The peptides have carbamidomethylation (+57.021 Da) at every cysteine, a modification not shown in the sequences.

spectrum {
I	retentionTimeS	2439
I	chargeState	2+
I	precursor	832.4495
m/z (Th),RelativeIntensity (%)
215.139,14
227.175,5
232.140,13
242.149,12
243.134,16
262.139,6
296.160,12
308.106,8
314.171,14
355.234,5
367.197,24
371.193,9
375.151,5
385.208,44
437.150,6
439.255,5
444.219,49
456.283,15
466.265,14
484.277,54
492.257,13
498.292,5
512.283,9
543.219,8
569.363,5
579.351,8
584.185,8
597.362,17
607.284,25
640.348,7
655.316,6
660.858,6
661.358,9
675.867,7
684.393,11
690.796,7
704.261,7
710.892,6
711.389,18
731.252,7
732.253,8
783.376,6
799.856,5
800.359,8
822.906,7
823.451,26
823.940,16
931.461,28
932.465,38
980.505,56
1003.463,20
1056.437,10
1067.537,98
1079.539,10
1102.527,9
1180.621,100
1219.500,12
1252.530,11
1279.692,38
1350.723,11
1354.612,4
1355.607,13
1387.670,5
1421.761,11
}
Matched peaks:
262.139 y2
512.283 y4
980.505 y8
1067.537 y9
1180.621 y10
1279.692 y11
640.348 y11++
1350.723 y12
675.867 y12++
1421.761 y13
711.389 y13++
243.134 b2
314.171 b3
385.208 b4
484.277 b5
597.362 b6
684.393 b7
296.160 b3-H2O
367.197 b4-H2O
466.265 b5-H2O
579.351 b6-H2O
215.139 a2
456.283 a5
569.363 a6
823.451 parent-H2O++
823.940 parent-NH3++
242.149 internal AAV
355.234 internal IAAV
ID: EIAAVISPELEHLDK, almost certain, 99%
Modified residues: none; Formula: C74H122N18O25; Calculated mass: 1662.8829 Da; Precursor error: +1.0 ppm; Observed mass: 1662.884 Da

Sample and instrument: Conditions of this sample: run type: standard. Fragmentation type: HCD. Sample: chemically synthesised peptides.